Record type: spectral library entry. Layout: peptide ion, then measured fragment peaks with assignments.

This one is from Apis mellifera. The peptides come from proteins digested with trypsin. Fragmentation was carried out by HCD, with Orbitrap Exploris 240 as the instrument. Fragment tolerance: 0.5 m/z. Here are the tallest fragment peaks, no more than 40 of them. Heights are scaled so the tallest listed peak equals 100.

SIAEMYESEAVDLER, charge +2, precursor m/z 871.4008
mz 136.17 intensity 26 (imm(Y))
mz 155.11 intensity 12
mz 173.15 intensity 87 (a2)
mz 175.28 intensity 36 (y1)
mz 185.27 intensity 16
mz 187.18 intensity 13
mz 199.14 intensity 15
mz 201.19 intensity 100 (b2)
mz 226.20 intensity 12
mz 229.23 intensity 17
mz 233.16 intensity 11
mz 239.20 intensity 11
mz 244.20 intensity 13 (a3)
mz 261.19 intensity 14
mz 267.20 intensity 20
mz 272.23 intensity 36 (b3)
mz 274.26 intensity 12
mz 279.24 intensity 11
mz 332.19 intensity 18
mz 342.15 intensity 11
mz 373.23 intensity 12 (a4)
mz 383.26 intensity 16 (b4-H2O)
mz 384.18 intensity 12
mz 399.24 intensity 11 (y3-H2O)
mz 401.14 intensity 28
mz 417.30 intensity 45 (y3)
mz 532.39 intensity 24 (y4 or b5)
mz 702.53 intensity 21 (y6)
mz 831.49 intensity 12 (y7)
mz 918.54 intensity 52 (y8)
mz 919.41 intensity 16 (y8 iso1)
mz 1047.63 intensity 43 (y9)
mz 1048.57 intensity 16 (y9 iso1)
mz 1210.65 intensity 48 (y10)
mz 1211.72 intensity 30 (y10 iso1)
mz 1341.71 intensity 24 (y11)
mz 1342.69 intensity 12 (y11 iso1)
mz 1470.81 intensity 13 (y12)
mz 1541.87 intensity 12 (y13)
mz 1542.77 intensity 13 (y13 iso1)
Confidence in the match: 99%

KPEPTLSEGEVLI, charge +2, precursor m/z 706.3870
mz 120.12 intensity 44
mz 129.17 intensity 58
mz 130.18 intensity 24
mz 132.17 intensity 17 (y1)
mz 136.17 intensity 63
mz 147.18 intensity 25
mz 159.14 intensity 22
mz 169.14 intensity 19
mz 171.19 intensity 15
mz 173.16 intensity 17
mz 175.20 intensity 21
mz 183.22 intensity 22
mz 185.23 intensity 36
mz 187.06 intensity 35
mz 197.20 intensity 25
mz 199.18 intensity 42
mz 201.18 intensity 19
mz 212.17 intensity 23
mz 213.16 intensity 26
mz 217.20 intensity 23
mz 226.29 intensity 17 (b2)
mz 227.21 intensity 22 (y2-H2O)
mz 230.17 intensity 33
mz 233.13 intensity 18
mz 245.26 intensity 64 (y2)
mz 258.20 intensity 22
mz 262.22 intensity 17
mz 276.22 intensity 17
mz 286.21 intensity 16
mz 355.27 intensity 16 (b3)
mz 403.19 intensity 17
mz 531.26 intensity 16
mz 666.43 intensity 20 (b6)
mz 753.46 intensity 16 (b7)
mz 939.50 intensity 22 (b9)
mz 1068.58 intensity 100 (b10)
mz 1069.64 intensity 52 (b10 iso1)
mz 1139.71 intensity 20 (a11)
mz 1167.69 intensity 63 (b11)
mz 1168.65 intensity 36 (b11 iso1)
Confidence in the match: 99%

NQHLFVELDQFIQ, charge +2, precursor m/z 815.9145
mz 130.14 intensity 39 (y1-NH3)
mz 133.13 intensity 7
mz 147.20 intensity 100 (y1)
mz 225.18 intensity 7 (b2-H2O)
mz 229.16 intensity 17
mz 233.27 intensity 12
mz 243.18 intensity 14 (b2)
mz 244.13 intensity 27
mz 251.25 intensity 13
mz 252.22 intensity 7
mz 260.23 intensity 43 (y2)
mz 261.22 intensity 9
mz 340.20 intensity 10
mz 357.27 intensity 11
mz 362.21 intensity 15 (b3-H2O)
mz 363.20 intensity 7
mz 380.21 intensity 45 (b3)
mz 391.26 intensity 7
mz 407.32 intensity 9 (y3)
mz 476.28 intensity 11 (b4-NH3)
mz 493.29 intensity 46 (b4)
mz 494.30 intensity 10 (b4 iso1)
mz 612.38 intensity 8 (a5)
mz 626.38 intensity 8
mz 640.39 intensity 44 (b5)
mz 641.37 intensity 12 (b5 iso1)
mz 711.44 intensity 9 (a6)
mz 722.42 intensity 8 (b6-NH3)
mz 739.45 intensity 49 (b6)
mz 740.41 intensity 15 (b6 iso1)
mz 868.54 intensity 51 (b7)
mz 869.50 intensity 16 (b7 iso1)
mz 981.66 intensity 17 (b8)
mz 982.60 intensity 13 (b8 iso1)
mz 1096.64 intensity 26 (b9)
mz 1097.60 intensity 12 (b9 iso1)
mz 1113.67 intensity 8
mz 1224.65 intensity 29 (b10)
mz 1225.69 intensity 15 (b10 iso1)
mz 1371.74 intensity 7
Confidence in the match: 99%